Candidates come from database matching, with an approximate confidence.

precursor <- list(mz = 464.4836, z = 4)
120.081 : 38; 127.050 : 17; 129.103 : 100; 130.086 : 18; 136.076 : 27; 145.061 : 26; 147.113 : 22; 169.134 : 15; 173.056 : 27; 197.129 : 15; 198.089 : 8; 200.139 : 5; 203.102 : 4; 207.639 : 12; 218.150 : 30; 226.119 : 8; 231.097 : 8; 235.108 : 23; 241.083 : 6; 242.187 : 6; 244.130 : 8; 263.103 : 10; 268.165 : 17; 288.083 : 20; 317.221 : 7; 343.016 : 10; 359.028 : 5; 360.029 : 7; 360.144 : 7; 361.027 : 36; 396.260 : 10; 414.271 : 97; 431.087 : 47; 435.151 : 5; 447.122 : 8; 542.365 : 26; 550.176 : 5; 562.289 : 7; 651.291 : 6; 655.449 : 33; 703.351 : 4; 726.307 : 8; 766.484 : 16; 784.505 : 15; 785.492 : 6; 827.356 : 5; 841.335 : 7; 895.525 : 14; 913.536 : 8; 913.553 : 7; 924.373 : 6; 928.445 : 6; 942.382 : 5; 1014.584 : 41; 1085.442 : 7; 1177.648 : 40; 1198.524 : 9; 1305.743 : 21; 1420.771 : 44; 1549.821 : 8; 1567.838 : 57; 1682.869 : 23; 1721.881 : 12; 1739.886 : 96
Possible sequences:
- N(deam)GDFDKYTEELKPVAK (0.95)
Elemental formula: C83H127N19O29; Intensity explained: 81%; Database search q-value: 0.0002; Neutral mass: 1853.905 Da
Ion assignments:
120.081 : 38 = immonium F; 127.050 : 17 = n/a; 129.103 : 100 = y1-H2O; 130.086 : 18 = y1-NH3; 136.076 : 27 = immonium Y; 145.061 : 26 = a2; 147.113 : 22 = y1; 169.134 : 15 = int PV-CO; 173.056 : 27 = b2; 197.129 : 15 = int PV; 198.089 : 8 = n/a; 200.139 : 5 = y2-H2O; 203.102 : 4 = int TE-CO; 207.639 : 12 = y4^2+; 218.150 : 30 = y2; 226.119 : 8 = n/a; 231.097 : 8 = int TE; 235.108 : 23 = int DF-CO; 241.083 : 6 = n/a; 242.187 : 6 = int LK; 244.130 : 8 = int DK; 263.103 : 10 = int DF; 268.165 : 17 = int PVA; 288.083 : 20 = b3; 317.221 : 7 = y3; 343.016 : 10 = n/a; 359.028 : 5 = n/a; 360.029 : 7 = n/a; 360.144 : 7 = n/a; 361.027 : 36 = n/a; 396.260 : 10 = y4-H2O; 414.271 : 97 = y4; 431.087 : 47 = n/a; 435.151 : 5 = b4; 447.122 : 8 = n/a; 542.365 : 26 = y5; 550.176 : 5 = b5; 562.289 : 7 = n/a; 651.291 : 6 = n/a; 655.449 : 33 = y6; 703.351 : 4 = n/a; 726.307 : 8 = n/a; 766.484 : 16 = y7-H2O; 784.505 : 15 = n/a; 785.492 : 6 = n/a; 827.356 : 5 = n/a; 841.335 : 7 = b7; 895.525 : 14 = y8-H2O; 913.536 : 8 = y8; 913.553 : 7 = n/a; 924.373 : 6 = b8-H2O; 928.445 : 6 = n/a; 942.382 : 5 = b8; 1014.584 : 41 = y9; 1085.442 : 7 = n/a; 1177.648 : 40 = y10; 1198.524 : 9 = n/a; 1305.743 : 21 = y11; 1420.771 : 44 = y12; 1549.821 : 8 = y13-H2O; 1567.838 : 57 = y13; 1682.869 : 23 = y14; 1721.881 : 12 = y15-H2O; 1739.886 : 96 = y15

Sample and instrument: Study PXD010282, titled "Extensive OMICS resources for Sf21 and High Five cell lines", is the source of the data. The study's record names Spodoptera frugiperda and Trichoplusia ni. Experimental condition: strain: High Five; material: cells; extract: tryptic peptides, high pH reversed-phase prefractionated; method: MaxQuant Andromeda peak list, HCD FTMS. Digestion protease: trypsin. The software merged each recognised isotope cluster into one peak at charge 1.